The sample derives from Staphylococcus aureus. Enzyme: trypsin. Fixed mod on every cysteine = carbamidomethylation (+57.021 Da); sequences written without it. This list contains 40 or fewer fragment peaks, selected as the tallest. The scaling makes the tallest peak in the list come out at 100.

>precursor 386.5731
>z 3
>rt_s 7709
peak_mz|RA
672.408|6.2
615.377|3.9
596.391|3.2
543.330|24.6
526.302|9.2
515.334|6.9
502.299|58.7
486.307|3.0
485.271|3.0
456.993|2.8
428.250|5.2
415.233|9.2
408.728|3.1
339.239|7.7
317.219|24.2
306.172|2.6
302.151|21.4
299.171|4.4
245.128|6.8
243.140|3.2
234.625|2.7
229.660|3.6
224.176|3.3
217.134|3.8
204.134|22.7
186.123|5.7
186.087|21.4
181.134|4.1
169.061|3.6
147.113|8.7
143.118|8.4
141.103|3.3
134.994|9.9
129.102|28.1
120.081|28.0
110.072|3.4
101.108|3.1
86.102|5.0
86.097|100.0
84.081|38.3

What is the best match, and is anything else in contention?
#1 KLPFGIGQIGK: 99%

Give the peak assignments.
imm K-NH3 (84.081); imm L/I (86.097); a1 (101.108); imm F (120.081); y1-H2O (129.102); y1 (147.113); internal-GQ (186.087); y2-H2O (186.123); y2 (204.134); internal-PF-CO (217.134); b2-H2O (224.176); y5-NH3(2+) (243.140); internal-PF (245.128); internal-IGQ (299.171); internal-PFG (302.151); y3 (317.219); b3 (339.239); internal-LPFG (415.233); y4-NH3 (428.250); y5-NH3 (485.271); b4 (486.307); y5 (502.299); a5 (515.334); b5-NH3 (526.302); b5 (543.330); y6 (615.377); y7 (672.408)

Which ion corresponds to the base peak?
m/z 86.097 corresponds to imm L/I, i.e. the immonium ion of leucine or isoleucine.

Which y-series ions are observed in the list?
y1, y2, y3, y5, y6 and y7.